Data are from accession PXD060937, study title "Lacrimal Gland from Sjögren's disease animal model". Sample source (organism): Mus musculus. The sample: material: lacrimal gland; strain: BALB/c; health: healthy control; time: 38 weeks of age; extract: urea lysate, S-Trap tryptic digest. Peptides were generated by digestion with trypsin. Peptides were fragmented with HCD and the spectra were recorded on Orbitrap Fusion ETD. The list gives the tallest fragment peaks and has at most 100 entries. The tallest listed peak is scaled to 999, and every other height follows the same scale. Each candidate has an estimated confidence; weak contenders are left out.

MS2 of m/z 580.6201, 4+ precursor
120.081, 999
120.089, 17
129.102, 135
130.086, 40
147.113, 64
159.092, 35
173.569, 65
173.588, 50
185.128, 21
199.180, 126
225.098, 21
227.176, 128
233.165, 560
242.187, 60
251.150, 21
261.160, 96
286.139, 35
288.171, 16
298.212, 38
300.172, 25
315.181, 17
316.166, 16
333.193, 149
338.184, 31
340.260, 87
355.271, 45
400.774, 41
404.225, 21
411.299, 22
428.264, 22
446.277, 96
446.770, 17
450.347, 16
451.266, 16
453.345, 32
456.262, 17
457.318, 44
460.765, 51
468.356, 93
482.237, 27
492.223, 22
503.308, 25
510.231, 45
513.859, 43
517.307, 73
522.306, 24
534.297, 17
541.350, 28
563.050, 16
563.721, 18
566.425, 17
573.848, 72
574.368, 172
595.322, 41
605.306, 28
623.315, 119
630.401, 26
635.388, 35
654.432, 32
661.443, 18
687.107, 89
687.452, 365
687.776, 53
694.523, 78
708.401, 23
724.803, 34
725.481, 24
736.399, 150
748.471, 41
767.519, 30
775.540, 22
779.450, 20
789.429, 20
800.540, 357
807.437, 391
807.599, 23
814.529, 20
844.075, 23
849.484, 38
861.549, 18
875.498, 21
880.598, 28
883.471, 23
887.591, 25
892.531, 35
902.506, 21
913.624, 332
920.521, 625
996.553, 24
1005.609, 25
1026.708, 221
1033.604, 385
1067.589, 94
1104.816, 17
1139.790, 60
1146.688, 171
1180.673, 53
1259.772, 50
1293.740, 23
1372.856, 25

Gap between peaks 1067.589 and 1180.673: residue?
Peak-to-peak difference 113.084; matches leucine or isoleucine (L/I), residue mass 113.084.

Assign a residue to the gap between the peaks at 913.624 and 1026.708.
Observed difference: 113.084. Matching residue: leucine or isoleucine (L/I). Residue mass: 113.084.

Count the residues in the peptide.
Its length is 20 residues.

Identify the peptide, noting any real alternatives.
1) FLGDLSHLLAIILLLLKIWK [almost certain]

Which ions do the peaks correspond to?
120.081 imm. F, 233.165 a2, 687.452 y5, 800.540 y6, 913.624 y7, 1026.708 y8, 574.368 y4, 333.193 y2, 129.102 y1-H2O, 227.176 internal LL, 199.180 internal LL-CO, 261.160 b2, 446.277 y3, 1067.589 b10, 468.356 internal LLLK, 687.107 y18+++, 340.260 internal IIL, 147.113 y1, 1139.790 y9, 242.187 internal LK, 1180.673 b11, 355.271 internal LLK, 457.318 y7++, 513.859 y8++, 400.774 y6++, 130.086 y1-NH3, 298.212 internal LLA, 286.139 internal LGD, 159.092 imm. W, 724.803 y19+++, 453.345 internal IILL, 338.184 internal LSH, 541.350 internal LKIW, 300.172 b3-H2O, 887.591 y15++, 996.553 b9, 883.471 b8, 844.075 y14++, 411.299 internal LLAI, 775.540 y13++, 428.264 y3-H2O, 225.098 internal SH, 251.150 internal HL, 185.128 internal LA, 534.297 b10++, 315.181 y2-H2O, 451.266 internal LSHL, 563.050 y14+++, 316.166 y2-NH3

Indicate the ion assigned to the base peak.
The peak at m/z 120.081 is imm. F: the immonium ion of phenylalanine.

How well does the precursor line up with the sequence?
The m/z should be 580.6196 in theory, so the error is +0.8 ppm.